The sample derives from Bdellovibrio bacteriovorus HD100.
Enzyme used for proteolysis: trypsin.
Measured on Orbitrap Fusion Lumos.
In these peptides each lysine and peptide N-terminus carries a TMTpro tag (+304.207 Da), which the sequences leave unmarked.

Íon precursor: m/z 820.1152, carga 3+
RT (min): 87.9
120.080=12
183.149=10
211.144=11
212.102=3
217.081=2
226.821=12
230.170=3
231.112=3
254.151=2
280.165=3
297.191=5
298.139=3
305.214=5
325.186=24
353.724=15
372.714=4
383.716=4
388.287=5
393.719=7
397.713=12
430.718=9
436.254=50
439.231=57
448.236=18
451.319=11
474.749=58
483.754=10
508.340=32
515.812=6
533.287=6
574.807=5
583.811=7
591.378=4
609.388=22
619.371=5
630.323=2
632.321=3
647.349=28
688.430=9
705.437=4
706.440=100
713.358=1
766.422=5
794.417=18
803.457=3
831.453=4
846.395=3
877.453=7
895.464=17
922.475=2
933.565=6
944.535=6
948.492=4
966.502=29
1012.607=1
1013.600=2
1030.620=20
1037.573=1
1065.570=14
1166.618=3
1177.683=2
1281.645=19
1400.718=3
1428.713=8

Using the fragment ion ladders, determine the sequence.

With m/z 820.1152 and charge 3+, the precursor has a neutral mass of 2457.324 Da.

y series, reading in from the C-terminus, initial value water plus a proton (19.018):
y1 451.319: +432.301 = K(+304.21)
y2 508.340: +57.021 = G
y3 609.388: +101.048 = T
y4 706.440: +97.052 = P
y6 933.565: +227.125 = a gap that may be A + R, or L/I + N, or Q + V (this step gives no order)
y7 1030.620: +97.055 = P
y8 1177.683: +147.063 = F
Remainder from the last y ion to MH+: 1280.65 = unidentified residues

b ladder from the N-terminus, baseline proton = 1.007:
b1 436.254: +435.247 = M with the terminal +304.21
b3 647.349: +211.095 = a gap that may be N + P (this step gives no order)
b4 794.417: +147.068 = F
b5 895.464: +101.047 = T
b6 966.502: +71.038 = A
b7 1065.570: +99.068 = V
b8 1166.618: +101.048 = T
b9 1281.645: +115.027 = D
b10 1428.713: +147.068 = F

These singly charged ions give only part of the sequence: M<211.095>FTAVTDFP<227.125>PTGK.

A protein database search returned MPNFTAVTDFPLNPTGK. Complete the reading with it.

The gap of 211.095 is PN, calculated 211.096.
The gap of 227.125 is LN, calculated 227.127.
The peptide's calculated mass is 2457.322 Da.

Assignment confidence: 99%
Identified fragments: y1 (451.319), y2 (508.340), y3 (609.388), y4 (706.440), y4^2 (353.724), y6 (933.565), y7 (1030.620), y7^2 (515.812), y8 (1177.683), b1 (436.254), b3 (647.349), b4 (794.417), b5 (895.464), b6 (966.502), b7 (1065.570), b8 (1166.618), b9 (1281.645), b10 (1428.713), y3-18 (591.378), y4-18 (688.430), y5-17 (803.457), y7-18 (1012.607), y7-17 (1013.600), b3-17 (630.323), b5-18 (877.453), b6-18 (948.492), a4 (766.422), a7 (1037.573), a10 (1400.718), int PL-28 (183.149), int PL (211.144), int PN (212.102), int TD (217.081), int PLN (325.186), immonium F (120.080), whole tag (305.214)